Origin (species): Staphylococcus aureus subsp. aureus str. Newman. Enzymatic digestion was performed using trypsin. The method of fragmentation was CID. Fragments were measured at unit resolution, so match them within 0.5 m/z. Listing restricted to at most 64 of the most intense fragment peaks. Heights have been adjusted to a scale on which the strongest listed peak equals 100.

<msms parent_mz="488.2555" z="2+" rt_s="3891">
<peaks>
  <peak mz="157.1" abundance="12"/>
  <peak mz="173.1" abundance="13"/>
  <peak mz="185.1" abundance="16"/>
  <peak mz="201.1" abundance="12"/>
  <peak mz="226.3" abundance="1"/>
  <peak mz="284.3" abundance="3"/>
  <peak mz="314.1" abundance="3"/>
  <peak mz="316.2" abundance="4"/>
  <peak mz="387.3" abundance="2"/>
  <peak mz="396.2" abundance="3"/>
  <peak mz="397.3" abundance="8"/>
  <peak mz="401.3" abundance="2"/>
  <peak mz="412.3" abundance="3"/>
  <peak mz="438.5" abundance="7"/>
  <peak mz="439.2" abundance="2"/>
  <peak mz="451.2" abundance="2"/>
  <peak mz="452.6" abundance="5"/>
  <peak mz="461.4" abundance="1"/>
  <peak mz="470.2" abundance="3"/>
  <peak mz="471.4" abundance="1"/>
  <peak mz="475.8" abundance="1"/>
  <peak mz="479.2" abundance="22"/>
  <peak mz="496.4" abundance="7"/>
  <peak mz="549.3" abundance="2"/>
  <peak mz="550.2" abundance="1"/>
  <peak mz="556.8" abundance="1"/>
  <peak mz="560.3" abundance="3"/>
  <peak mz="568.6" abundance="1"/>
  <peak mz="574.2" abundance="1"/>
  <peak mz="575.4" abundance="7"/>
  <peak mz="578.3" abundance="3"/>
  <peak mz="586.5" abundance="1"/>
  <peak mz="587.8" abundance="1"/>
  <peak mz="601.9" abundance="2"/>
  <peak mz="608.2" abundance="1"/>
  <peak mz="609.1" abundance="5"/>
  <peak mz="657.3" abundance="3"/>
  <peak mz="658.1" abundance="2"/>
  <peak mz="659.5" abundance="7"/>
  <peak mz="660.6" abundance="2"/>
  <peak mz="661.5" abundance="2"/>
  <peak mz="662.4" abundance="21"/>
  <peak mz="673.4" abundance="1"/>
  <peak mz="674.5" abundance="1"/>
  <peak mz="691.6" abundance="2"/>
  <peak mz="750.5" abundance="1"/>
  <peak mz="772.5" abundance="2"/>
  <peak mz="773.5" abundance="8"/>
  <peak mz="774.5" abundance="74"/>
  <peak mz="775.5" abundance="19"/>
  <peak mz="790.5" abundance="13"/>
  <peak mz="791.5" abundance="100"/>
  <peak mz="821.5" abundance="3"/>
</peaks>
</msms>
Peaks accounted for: y2 +AK(+8.01) at 226.3, y3 +W at 412.3, y4 +Y at 575.4, y5 +S at 662.4, y6 +E at 791.5, y6(2+) at 396.2, b2 +AI at 185.1, b3 +E at 314.1, b4 +S at 401.3, b7 +YWA at 821.5, y6-H2O at 773.5, a2 at 157.1, precursor-H2O(2+) at 479.2
Sequence: AIESYWAK(+8.01)
Estimated probability: 0.99
Elemental formula: C40[13C]6H66N8[15N]2O13 | Monoisotopic mass: 974.4953 Da | Mass error: +1.2 ppm | Cleavages seen: 6 of 7 | Protein's organism: Staphylococcus aureus | Neutral mass: 974.496 Da